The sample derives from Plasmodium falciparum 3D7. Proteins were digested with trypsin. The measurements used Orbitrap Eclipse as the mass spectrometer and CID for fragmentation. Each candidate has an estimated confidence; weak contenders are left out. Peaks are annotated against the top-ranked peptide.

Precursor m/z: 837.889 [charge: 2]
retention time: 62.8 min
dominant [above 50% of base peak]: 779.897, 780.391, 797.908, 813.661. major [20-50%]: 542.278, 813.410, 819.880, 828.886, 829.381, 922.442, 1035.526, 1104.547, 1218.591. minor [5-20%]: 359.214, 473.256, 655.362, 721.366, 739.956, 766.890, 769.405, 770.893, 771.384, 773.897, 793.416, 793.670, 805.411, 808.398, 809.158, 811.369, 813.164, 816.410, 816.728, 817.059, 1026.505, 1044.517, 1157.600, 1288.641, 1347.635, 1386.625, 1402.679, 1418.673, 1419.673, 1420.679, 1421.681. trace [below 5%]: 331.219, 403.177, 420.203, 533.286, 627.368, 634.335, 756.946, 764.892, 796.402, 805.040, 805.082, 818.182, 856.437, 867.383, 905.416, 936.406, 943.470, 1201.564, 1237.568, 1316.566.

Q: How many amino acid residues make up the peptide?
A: 12 residues in total.

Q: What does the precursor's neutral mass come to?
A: First m/z − 1.00728, then × 2: 1673.763 Da.

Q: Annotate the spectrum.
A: 420.20 y3 +MNR, 533.29 y4 +L, 634.34 y5 +T, 721.37 y6 +S, 808.40 y7 +S, 922.44 y8 +N, 1035.53 y9 +I, 1316.57 y11 +NS[Phospho], 359.21 b1 +[TMT6plex]-E, 473.26 b2 +N, 867.38 b5 +S[Phospho]IN, 1386.63 b10, 403.18 y3-NH3, 905.42 y8-NH3, 1104.55 y10-H3PO4, 1218.59 y11-H3PO4, 542.28 b3-H3PO4, 655.36 b4-H3PO4, 769.41 b5-H3PO4, 856.44 b6-H3PO4, 936.41 b6-H2O, 943.47 b7-H3PO4, 1044.52 b8-H3PO4, 1157.60 b9-H3PO4, 1237.57 b9-H2O, 1288.64 b10-H3PO4, 1402.68 b11-H3PO4, 331.22 a1, 828.89 p-H2O²⁺, 829.38 p-NH3²⁺

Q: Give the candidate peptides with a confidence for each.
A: [TMT6plex]-ENS[Phospho]INSSTLMNR
Estimated probability: 0.99
Other possibilities: none

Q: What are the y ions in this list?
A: y3, y4, y5, y6, y7, y8, y9 and y11.

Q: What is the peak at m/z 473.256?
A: The ion b2 accounts for m/z 473.256: the first 2 residues (EN), charge 1+.

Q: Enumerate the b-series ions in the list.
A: b1, b2, b5 and b10.

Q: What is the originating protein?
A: Magnesium transporter (PF3D7_1304200.2, C0H599), residues 70 to 81 (not unique: other genes encoding it, 1).